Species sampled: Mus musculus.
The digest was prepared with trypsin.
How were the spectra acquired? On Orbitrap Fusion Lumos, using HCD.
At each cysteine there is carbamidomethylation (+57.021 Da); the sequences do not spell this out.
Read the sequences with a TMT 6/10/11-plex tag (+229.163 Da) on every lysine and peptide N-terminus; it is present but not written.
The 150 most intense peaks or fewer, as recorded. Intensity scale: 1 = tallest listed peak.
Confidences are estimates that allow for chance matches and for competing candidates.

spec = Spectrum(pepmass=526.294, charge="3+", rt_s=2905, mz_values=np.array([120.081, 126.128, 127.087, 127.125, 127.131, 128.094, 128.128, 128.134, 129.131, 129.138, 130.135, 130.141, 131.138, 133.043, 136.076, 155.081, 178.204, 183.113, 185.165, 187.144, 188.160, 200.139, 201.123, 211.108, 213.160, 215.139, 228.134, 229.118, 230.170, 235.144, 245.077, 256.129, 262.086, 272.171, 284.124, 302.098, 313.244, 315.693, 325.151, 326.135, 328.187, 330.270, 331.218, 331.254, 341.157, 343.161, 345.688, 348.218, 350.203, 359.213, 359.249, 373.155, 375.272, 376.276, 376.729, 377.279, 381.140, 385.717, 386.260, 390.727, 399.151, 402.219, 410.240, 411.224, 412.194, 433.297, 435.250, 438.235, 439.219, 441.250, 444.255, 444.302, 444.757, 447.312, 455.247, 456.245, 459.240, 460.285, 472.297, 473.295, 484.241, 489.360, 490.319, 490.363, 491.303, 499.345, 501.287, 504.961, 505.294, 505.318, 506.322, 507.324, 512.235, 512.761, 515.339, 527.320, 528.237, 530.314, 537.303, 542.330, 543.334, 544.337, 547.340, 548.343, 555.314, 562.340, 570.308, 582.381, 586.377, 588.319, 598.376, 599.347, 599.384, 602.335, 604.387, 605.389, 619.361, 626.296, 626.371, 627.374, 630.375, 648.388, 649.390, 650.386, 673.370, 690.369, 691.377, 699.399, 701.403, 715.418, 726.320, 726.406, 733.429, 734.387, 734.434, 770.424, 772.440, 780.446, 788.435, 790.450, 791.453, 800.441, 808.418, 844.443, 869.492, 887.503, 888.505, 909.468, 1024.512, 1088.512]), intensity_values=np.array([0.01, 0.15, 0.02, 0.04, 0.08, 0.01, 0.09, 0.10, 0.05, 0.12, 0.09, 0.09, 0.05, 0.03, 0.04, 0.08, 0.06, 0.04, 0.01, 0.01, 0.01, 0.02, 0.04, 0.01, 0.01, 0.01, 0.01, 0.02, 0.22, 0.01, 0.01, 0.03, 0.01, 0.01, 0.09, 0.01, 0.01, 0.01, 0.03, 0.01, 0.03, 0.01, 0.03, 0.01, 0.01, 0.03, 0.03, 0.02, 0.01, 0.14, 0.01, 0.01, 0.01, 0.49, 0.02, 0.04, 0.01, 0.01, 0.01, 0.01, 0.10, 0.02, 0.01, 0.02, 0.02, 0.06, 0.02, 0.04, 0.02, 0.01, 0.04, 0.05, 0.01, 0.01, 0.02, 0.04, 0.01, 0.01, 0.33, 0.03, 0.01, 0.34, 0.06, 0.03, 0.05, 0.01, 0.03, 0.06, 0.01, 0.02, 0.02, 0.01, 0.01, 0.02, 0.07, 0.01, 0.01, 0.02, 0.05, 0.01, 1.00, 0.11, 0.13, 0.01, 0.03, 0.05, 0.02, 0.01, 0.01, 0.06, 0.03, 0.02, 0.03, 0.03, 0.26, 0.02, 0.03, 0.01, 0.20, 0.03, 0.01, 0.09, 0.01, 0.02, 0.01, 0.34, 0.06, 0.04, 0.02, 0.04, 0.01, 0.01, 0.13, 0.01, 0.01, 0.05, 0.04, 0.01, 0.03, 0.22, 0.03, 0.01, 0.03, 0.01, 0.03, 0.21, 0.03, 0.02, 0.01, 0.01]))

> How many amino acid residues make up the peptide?
10 residues long.

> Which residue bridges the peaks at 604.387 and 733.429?
The residue mass of glutamate (E) is 129.043, which matches the gap of 129.042.

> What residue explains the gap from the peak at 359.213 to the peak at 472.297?
The gap comes to 113.084. The residue that fits is leucine or isoleucine (L/I), residue mass 113.084.

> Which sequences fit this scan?
ELAM(+15.99)PGEDLK
Confidence: very strong, 99%

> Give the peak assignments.
- 376.276: y1 +K
- 489.360: y2 +L
- 604.387: y3 +D
- 733.429: y4 +E
- 790.450: y5 +G
- 887.503: y6 +P
- 444.255: y6^2
- 359.213: b1 +E
- 472.297: b2 +L
- 543.334: b3 +A
- 690.369: b4 +M(+15.99)
- 844.443: b6 +PG
- 1088.512: b8 +ED
- 359.249: y1-17
- 586.377: y3-18
- 715.418: y4-18
- 772.440: y5-18
- 869.492: y6-18
- 435.250: y6-18^2
- 626.371: b4-64
- 780.446: b6-64
- 1024.512: b8-64
- 331.218: a1
- 444.302: a2
- 515.339: a3
- 504.961: precursor-64^3
- 127.087: PG-28 internal
- 155.081: PG internal
- 201.123: DL-28 internal
- 229.118: DL internal
- 245.077: ED internal
- 284.124: PGE internal
- 302.098: GED internal
- 373.155: AM(+15.99)PG internal
- 399.151: PGED internal
- 512.235: PGEDL internal
- 230.170: whole tag
- 126.128: tag reporter
- 127.125: tag reporter
- 127.131: tag reporter
- 128.128: tag reporter
- 128.134: tag reporter
- 129.131: tag reporter
- 129.138: tag reporter
- 130.135: tag reporter
- 130.141: tag reporter
- 131.138: tag reporter
- 377.279: y1 isotope
- 444.757: y6^2 isotope
- 490.363: y2 isotope
- 505.294: precursor-64^3 isotope
- 544.337: b3 isotope
- 605.389: y3 isotope
- 627.374: b4-64 isotope
- 691.377: b4 isotope
- 734.434: y4 isotope
- 791.453: y5 isotope
- 888.505: y6 isotope

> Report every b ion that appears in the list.
b1, b2, b3, b4, b6 and b8.

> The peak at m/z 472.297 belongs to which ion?
The identity of the m/z 472.297 peak is b2: the first 2 residues (EL), charge 1+.

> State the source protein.
Elongation factor Tu, mitochondrial (Tufm, Q8BFR5), residues 396 to 405.

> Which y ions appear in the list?
y1, y2, y3, y4, y5 and y6.